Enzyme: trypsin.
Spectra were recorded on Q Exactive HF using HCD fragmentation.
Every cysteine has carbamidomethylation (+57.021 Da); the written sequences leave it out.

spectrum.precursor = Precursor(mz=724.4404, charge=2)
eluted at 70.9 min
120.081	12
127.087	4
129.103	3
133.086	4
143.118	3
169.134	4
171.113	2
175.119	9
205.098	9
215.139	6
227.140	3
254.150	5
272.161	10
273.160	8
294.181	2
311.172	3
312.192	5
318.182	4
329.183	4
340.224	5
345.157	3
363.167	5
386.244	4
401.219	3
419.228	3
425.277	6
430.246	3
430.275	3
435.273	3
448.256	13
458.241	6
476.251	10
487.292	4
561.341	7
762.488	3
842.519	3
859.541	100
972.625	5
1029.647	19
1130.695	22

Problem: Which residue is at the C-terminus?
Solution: Arginine, symbol R.

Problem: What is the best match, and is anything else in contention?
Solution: FGITGIPTLILFR [very strong]

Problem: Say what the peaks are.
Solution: 120.081 [imm F], 143.118 [int. GI-CO], 171.113 [int. GI], 175.119 [y1], 205.098 [b2], 215.139 [int. IT], 254.150 [int. GIT-H2O], 272.161 [int. GIT], 294.181 [int. IPT-H2O], 312.192 [int. IPT], 318.182 [b3], 329.183 [int. GITG], 401.219 [b4-H2O], 419.228 [b4], 425.277 [int. IPTL], 430.275 [y7++], 435.273 [y3], 448.256 [a5], 458.241 [b5-H2O], 476.251 [b5], 762.488 [y6], 842.519 [y7-NH3], 859.541 [y7], 972.625 [y8], 1029.647 [y9], 1130.695 [y10]

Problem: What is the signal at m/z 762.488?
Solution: The m/z 762.488 peak is y6, meaning the last 6 residues (TLILFR), charge 1+.